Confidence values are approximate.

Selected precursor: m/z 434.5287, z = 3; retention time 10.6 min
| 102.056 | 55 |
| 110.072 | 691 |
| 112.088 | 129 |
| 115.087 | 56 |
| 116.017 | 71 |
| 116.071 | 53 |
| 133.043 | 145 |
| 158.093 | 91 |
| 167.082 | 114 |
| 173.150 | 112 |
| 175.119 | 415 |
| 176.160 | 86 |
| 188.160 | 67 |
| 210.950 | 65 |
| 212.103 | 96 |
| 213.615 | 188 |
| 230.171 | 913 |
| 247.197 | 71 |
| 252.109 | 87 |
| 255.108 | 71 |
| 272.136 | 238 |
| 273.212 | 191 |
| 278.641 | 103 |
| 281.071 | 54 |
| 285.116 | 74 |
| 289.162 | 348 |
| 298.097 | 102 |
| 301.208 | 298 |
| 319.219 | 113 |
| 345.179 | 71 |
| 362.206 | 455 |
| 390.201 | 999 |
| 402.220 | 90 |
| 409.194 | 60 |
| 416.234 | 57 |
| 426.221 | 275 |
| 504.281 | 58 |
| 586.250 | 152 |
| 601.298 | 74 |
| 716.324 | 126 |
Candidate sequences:
#1 (tmt)-C(cam)PNDC(cam)HNR, probability 99%
Error: +3.0 ppm
Bonds covered: 6 of 7
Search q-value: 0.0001
Protein's organism: Mus musculus
Measured neutral mass: 1300.564 Da
Stretches of unproven order: P2-N3
Matched peaks:
- y1, 175.119
- y2, 289.162
- y3, 426.221
- y3 2+, 213.615
- y4, 586.250
- b1, 390.201
- b3, 601.298
- b4, 716.324
- y1-NH3, 158.093
- y2-NH3, 272.136
- y3-NH3, 409.194
- y4-NH3 2+, 285.116
- a1, 362.206
- int. PN, 212.103
- int. HN, 252.109
- int. C(cam)H, 298.097
- imm(H), 110.072
- imm(R-NH3), 112.088
- imm(C(cam)), 133.043
- whole tag, 230.171

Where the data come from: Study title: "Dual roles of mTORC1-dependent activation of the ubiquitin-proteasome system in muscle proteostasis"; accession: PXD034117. Species: Mus musculus. The sample: material: skeletal muscle. Digest: trypsin. Instrument: Q Exactive HF.